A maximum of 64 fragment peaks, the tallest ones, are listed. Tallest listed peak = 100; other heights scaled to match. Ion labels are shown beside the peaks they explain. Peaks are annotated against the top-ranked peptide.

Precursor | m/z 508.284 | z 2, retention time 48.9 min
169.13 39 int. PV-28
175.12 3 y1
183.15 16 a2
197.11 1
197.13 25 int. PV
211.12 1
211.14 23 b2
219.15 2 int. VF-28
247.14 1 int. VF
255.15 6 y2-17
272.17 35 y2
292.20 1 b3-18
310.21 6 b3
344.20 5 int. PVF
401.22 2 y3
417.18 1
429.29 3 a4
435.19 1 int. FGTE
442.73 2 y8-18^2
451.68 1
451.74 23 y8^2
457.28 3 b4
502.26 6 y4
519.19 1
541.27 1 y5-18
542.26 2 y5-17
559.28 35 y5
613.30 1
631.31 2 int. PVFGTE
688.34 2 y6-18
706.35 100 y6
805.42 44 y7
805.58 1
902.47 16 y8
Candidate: LPVFGTEPR
Estimated probability: 99%
Formula: C47H74N12O13; Monoisotopic mass: 1014.5498 Da; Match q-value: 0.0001; Source protein: CCN family member 1 (Ccn1, P18406); Location: 206-214; Protein's organism: Mus musculus; Neutral mass: 1014.553 Da; Residues the ladder does not order: none

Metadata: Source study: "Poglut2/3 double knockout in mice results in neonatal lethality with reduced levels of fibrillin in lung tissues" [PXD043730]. Taxon: Mus musculus. Digestion protease: trypsin. Fragment spectra were generated by HCD and measured on Q Exactive.